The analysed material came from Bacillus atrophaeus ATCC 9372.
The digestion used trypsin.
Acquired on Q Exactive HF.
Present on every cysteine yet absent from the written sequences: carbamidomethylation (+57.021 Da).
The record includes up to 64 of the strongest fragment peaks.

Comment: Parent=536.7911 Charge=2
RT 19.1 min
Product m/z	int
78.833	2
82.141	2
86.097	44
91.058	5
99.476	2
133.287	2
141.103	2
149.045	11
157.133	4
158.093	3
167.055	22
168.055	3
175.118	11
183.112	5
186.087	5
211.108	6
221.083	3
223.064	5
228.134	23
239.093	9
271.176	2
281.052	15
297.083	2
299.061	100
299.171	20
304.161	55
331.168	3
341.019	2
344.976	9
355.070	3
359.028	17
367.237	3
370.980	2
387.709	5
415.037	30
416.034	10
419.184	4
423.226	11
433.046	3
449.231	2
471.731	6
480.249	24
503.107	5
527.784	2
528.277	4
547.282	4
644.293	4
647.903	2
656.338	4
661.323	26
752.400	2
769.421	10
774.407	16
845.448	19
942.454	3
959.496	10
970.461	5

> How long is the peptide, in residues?
It contains 9 residues.

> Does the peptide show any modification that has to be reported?
No modifications to list.

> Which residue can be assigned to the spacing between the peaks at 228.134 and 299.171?
The residue mass of alanine (A) is 71.037, which matches the gap of 71.037.

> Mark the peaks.
86.097 (imm. L/I); 158.093 (y1-NH3+); 175.118 (y1+); 186.087 (int. NA); 211.108 (b2-NH3+); 228.134 (b2+); 271.176 (a3+); 299.171 (b3+); 304.161 (y2+); 331.168 (y5++); 387.709 (y6++); 419.184 (y3+); 423.226 (y7++); 471.731 (y8-NH3++); 480.249 (y8++); 527.784 (p-H2O++); 528.277 (p-NH3++); 547.282 (y4+); 644.293 (y5-NH3+); 661.323 (y5+); 752.400 (b7-NH3+); 769.421 (b7+); 774.407 (y6+); 845.448 (y7+); 942.454 (y8-NH3+); 959.496 (y8+)

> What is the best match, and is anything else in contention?
INALNKDER - very strong

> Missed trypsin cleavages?
1 missed: after K6.

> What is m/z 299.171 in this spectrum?
You are looking at b3+ at m/z 299.171, which corresponds to the first 3 residues (INA), charge 1+.